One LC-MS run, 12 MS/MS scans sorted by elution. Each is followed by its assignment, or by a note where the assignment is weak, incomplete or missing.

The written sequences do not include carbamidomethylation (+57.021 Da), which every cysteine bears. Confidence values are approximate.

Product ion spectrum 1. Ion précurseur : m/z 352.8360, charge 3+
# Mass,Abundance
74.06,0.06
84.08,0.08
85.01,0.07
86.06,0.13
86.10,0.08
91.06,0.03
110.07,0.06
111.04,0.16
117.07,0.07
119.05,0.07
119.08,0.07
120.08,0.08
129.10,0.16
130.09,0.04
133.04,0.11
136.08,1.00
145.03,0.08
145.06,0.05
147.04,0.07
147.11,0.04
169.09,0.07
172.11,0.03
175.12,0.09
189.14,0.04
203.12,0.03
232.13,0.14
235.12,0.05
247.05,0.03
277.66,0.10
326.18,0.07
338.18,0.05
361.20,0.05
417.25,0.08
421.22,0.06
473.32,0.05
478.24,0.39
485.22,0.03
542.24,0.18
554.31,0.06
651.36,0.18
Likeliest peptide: SGTCPHVER[Methyl]
Estimated confidence: 65%
Not ruled out: SGTCPHVE[Methyl]R - 20%
Peak assignments (best match): y1+ (189.14), y3+ (417.25), y4+ (554.31), y4++ (277.66), y5+ (651.36), y5++ (326.18), b2+ (145.06), y1-NH3+ (172.11), a2+ (117.07), immonium T (74.06), immonium H (110.07), immonium C(cam) (133.04)

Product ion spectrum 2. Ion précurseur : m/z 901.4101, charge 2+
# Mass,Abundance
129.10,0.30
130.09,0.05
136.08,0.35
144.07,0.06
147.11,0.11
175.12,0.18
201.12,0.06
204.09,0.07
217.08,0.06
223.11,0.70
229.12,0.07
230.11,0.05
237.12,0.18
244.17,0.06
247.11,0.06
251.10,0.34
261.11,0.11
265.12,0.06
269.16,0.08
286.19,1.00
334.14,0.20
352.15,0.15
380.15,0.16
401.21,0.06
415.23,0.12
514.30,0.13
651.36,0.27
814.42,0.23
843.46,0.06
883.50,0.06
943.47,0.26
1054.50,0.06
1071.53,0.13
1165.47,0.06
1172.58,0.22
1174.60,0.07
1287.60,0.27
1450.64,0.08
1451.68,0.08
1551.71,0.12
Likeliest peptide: SYTYDTQEYHVEPR[Methyl]
Estimated confidence: 55%
Peak assignments: y2+ (286.19), y3+ (415.23), y4+ (514.30), y5+ (651.36), y6+ (814.42), y7+ (943.47), y8+ (1071.53), y9+ (1172.58), y10+ (1287.60), y12+ (1551.71), b2+ (251.10), b3+ (352.15), y2-NH3+ (269.16), y8-NH3+ (1054.50), b3-H2O+ (334.14), a2+ (223.11), VE-CO internal (201.12), DT internal (217.08), VE internal (229.12), TQ internal (230.11), YT-CO internal (237.12), YT-H2O internal (247.11), YT internal (265.12), TYD internal (380.15), immonium Y (136.08)

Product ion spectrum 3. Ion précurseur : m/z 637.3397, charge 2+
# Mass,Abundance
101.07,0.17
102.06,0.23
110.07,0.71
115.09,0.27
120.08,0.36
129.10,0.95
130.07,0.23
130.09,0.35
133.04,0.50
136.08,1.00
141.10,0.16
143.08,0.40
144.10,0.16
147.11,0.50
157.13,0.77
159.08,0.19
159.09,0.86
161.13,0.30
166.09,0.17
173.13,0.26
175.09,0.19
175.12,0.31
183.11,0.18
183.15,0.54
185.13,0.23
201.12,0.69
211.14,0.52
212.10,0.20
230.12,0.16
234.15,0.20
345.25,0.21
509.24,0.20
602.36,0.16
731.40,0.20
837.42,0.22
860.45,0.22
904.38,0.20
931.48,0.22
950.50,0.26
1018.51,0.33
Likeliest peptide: none found

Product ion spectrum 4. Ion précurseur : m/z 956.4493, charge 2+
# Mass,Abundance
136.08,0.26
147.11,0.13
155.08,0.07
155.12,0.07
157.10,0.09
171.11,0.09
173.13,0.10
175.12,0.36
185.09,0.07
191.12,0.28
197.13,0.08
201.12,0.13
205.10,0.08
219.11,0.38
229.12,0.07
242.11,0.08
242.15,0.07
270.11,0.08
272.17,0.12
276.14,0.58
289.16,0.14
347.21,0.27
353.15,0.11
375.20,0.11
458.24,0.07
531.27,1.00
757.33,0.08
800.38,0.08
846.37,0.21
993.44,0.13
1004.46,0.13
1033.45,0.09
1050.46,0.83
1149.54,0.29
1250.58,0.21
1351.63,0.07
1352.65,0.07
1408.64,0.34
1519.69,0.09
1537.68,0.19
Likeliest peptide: AFGVEGTTVGFAT[Formyl]DGANNR
Estimated confidence: 85%
Peak assignments: y1+ (175.12), y2+ (289.16), y5+ (531.27), y8+ (846.37), y9+ (993.44), y10+ (1050.46), y11+ (1149.54), y12+ (1250.58), y13+ (1351.63), y14+ (1408.64), y15+ (1537.68), b2+ (219.11), b3+ (276.14), b4+ (375.20), y7-H2O+ (757.33), y10-NH3+ (1033.45), y15-H2O+ (1519.69), a2+ (191.12), a4+ (347.21), GV internal (157.10), TV-CO internal (173.13), TV internal (201.12), FG internal (205.10), VE internal (229.12)

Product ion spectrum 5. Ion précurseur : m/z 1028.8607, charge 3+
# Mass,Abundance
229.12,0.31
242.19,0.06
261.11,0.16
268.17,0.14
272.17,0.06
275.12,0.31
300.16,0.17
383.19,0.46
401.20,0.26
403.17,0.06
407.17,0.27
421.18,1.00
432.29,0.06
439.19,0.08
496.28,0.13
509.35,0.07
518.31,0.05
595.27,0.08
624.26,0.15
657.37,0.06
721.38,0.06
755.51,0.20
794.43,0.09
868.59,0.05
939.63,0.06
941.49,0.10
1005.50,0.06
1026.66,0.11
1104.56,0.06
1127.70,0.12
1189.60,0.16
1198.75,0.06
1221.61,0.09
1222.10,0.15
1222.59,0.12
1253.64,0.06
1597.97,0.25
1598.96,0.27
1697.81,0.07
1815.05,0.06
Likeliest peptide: DIATIKPVAIHYGEGVNHYFHATLM[Oxidation]NR as its M+1 isotope
Estimated confidence: 55%
Peak assignments: y6+ (721.38), y8+ (1005.50), y21++ (1221.61), b2+ (229.12), b3+ (300.16), b4+ (401.20), y6-CH4SO+ (657.37), y7-CH4SO+ (794.43), y8-CH4SO+ (941.49), y21-CH4SO++ (1189.60), b4-H2O+ (383.19), b5-H2O+ (496.28), b20-H2O++ (1104.56), PVA internal (268.17), PVAIH internal (518.31), y21++ M+1 (1222.10)

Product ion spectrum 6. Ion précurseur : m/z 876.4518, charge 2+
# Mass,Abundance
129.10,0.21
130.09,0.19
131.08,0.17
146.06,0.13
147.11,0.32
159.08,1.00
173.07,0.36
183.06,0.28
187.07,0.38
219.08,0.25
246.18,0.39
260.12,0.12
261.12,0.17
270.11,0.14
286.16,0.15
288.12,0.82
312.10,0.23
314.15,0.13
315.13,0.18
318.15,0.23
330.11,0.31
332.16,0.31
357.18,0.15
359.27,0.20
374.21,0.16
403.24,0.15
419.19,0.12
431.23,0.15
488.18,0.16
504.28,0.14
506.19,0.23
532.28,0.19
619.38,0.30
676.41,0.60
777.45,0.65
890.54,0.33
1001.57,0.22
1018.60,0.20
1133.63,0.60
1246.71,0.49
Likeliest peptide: TGEW[Dioxidation]LDQLTGPYIVK
Estimated confidence: 90%
Peak assignments: y1+ (147.11), y2+ (246.18), y3+ (359.27), y5+ (619.38), y6+ (676.41), y7+ (777.45), y8+ (890.54), y9+ (1018.60), y10+ (1133.63), y11+ (1246.71), b2+ (159.08), b3+ (288.12), b4+ (506.19), y1-H2O+ (129.10), y1-NH3+ (130.09), y9-NH3+ (1001.57), b3-H2O+ (270.11), b4-H2O+ (488.18), a2+ (131.08), a3+ (260.12), GE internal (187.07), PY internal (261.12), GPY internal (318.15), W[Dioxidation]L internal (332.16), LDQ internal (357.18), PYI internal (374.21), TGPY internal (419.19), GPYI internal (431.23)

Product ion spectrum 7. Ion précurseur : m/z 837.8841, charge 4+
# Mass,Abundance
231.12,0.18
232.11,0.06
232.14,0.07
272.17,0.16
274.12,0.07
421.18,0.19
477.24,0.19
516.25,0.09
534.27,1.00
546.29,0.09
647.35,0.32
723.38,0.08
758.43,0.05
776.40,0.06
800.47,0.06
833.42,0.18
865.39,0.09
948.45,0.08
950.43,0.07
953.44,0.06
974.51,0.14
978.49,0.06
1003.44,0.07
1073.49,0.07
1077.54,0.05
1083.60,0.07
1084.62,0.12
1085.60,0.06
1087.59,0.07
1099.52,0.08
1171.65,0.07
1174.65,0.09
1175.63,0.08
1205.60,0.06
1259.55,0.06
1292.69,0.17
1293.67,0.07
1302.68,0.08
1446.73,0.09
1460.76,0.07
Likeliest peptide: VMICVDNW[Oxidation]DGAYPRPIYGNCDGEIGGTSGR as its M+3 isotope
Estimated confidence: 80%
Not ruled out: VM[Oxidation]ICVDNWDGAYPRPIYGNCDGEIGGTSGR as its M+3 isotope - 5%
Peak assignments (best match): y2+ (232.14), y5+ (477.24), y6+ (534.27), y7+ (647.35), y8+ (776.40), y9+ (833.42), y10+ (948.45), y18++ (953.44), b2+ (231.12), y6-H2O+ (516.25), IC internal (274.12)

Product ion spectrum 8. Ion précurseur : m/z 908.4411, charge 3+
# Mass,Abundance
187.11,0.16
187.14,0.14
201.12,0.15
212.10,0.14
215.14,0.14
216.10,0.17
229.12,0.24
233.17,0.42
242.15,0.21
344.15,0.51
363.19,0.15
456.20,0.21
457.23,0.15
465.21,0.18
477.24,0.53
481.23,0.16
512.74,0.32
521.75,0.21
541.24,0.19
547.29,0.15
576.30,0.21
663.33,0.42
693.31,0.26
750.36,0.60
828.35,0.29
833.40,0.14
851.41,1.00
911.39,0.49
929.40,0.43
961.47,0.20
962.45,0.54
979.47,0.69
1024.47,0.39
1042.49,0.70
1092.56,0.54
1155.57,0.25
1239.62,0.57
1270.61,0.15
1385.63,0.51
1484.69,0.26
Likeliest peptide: NTSHTGTETLLDDVFIQTSSVNS[Formyl]TK
Estimated confidence: 60%
Not ruled out: NTSHTGTETLLDDVFIQTSSVNST[Formyl]K - 30%
Peak assignments (best match): y3+ (363.19), y4+ (477.24), y5+ (576.30), y6+ (663.33), y7+ (750.36), y8+ (851.41), y9+ (979.47), y10+ (1092.56), y11+ (1239.62), b2+ (216.10), b5+ (541.24), b8+ (828.35), b9+ (929.40), b9++ (465.21), b10+ (1042.49), b10++ (521.75), b11+ (1155.57), b12+ (1270.61), b13+ (1385.63), b13++ (693.31), b14+ (1484.69), y8-H2O+ (833.40), y9-H2O+ (961.47), y9-NH3+ (962.45), y9-H2O++ (481.23), b9-H2O+ (911.39), b9-H2O++ (456.20), b10-H2O+ (1024.47), b10-H2O++ (512.74), SV internal (187.11), TL-CO internal (187.14), LD-CO internal (201.12), TL internal (215.14), LD internal (229.12), IQ internal (242.15), LDD internal (344.15), LLDD internal (457.23)

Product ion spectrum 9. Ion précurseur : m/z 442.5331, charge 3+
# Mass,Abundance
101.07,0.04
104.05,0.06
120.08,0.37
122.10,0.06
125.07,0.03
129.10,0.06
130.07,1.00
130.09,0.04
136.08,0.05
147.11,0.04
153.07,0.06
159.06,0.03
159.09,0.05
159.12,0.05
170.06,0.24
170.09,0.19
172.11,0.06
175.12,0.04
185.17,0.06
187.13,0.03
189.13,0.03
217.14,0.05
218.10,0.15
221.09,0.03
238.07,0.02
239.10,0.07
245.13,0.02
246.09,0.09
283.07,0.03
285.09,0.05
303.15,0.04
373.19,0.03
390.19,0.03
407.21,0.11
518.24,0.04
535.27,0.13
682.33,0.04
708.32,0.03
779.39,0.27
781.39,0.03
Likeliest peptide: NMWDPFQSMR[Methyl]
Estimated confidence: 90%
Peak assignments: y1+ (189.13), y3+ (407.21), y4+ (535.27), y5+ (682.33), y6+ (779.39), y6++ (390.19), b2+ (246.09), y1-NH3+ (172.11), y2-NH3+ (303.15), y4-NH3+ (518.24), a2+ (218.10), PFQ internal (373.19), immonium Q (101.07), immonium M (104.05), immonium F (120.08), immonium W (159.09)

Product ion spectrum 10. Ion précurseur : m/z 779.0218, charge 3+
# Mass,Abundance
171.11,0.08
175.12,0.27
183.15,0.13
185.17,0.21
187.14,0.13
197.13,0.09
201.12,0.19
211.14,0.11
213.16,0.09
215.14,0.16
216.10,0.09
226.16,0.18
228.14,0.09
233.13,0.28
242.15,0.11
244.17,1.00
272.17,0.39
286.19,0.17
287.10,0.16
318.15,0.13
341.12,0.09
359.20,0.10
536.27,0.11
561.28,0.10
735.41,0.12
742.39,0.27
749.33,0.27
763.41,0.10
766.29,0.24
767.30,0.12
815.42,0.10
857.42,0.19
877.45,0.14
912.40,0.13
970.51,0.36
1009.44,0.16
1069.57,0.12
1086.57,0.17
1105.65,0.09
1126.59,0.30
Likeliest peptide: LPLD[Dehydrated]DLNNYDGNPYGMAMDPK
Estimated confidence: 45%
Not ruled out: LPLDD[Dehydrated]LNNYDGNPYGMAMDPK - 45%
Peak assignments (best match): y2+ (244.17), y3+ (359.20), y5+ (561.28), y7+ (749.33), y8+ (912.40), y9+ (1009.44), b2+ (211.14), b5+ (536.27), b7+ (763.41), b8+ (877.45), y2-H2O+ (226.16), a2+ (183.15), a7+ (735.41), DGN internal (287.10), PYG internal (318.15)

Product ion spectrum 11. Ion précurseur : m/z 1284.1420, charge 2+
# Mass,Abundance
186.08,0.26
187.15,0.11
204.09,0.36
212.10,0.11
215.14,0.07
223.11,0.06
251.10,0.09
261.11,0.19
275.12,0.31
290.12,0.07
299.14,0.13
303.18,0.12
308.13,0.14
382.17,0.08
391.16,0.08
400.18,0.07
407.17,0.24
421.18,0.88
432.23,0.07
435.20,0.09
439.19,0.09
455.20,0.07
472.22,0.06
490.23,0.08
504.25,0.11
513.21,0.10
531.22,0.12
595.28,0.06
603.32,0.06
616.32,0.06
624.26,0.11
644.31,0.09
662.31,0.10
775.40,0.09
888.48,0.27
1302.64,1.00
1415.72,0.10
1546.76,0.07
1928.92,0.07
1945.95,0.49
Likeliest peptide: TISYGVPNSTMIPW[Oxidation]DILTEEQR as its M+1 isotope
Estimated confidence: 85%
Peak assignments: y2+ (303.18), y3+ (432.23), y5+ (662.31), y6+ (775.40), y7+ (888.48), y10+ (1302.64), y11+ (1415.72), y12+ (1546.76), y16+ (1945.95), b2+ (215.14), y16-NH3+ (1928.92), b5-H2O+ (504.25), b6-H2O+ (603.32), a2+ (187.15), PN internal (212.10), SY-CO internal (223.11), SY internal (251.10), PNS internal (299.14), SYG internal (308.13), PNST internal (400.18), PNSTM internal (531.22), PNSTMI internal (644.31)

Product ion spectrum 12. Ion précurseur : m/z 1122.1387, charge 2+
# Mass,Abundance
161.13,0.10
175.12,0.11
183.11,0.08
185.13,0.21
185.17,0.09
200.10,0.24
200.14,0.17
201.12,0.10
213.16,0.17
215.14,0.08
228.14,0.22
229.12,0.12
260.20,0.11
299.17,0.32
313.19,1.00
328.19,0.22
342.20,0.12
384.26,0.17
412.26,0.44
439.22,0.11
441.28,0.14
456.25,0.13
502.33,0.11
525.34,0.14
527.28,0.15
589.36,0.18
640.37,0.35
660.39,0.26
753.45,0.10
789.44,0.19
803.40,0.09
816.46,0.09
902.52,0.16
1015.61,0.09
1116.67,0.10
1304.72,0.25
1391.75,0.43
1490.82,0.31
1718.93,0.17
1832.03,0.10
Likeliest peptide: no reliable match

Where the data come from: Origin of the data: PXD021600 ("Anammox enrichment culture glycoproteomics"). The study covers Candidatus Kuenenia stuttgartensis and Candidatus Brocadia sapporoensis. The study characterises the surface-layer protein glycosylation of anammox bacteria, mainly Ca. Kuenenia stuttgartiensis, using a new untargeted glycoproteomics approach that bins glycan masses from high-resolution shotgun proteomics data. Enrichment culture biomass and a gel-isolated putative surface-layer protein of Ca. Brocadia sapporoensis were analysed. Experimental condition: material: enrichment culture biomass. Proteins were digested with trypsin. Peptides were fragmented with HCD and the spectra were recorded on Q Exactive.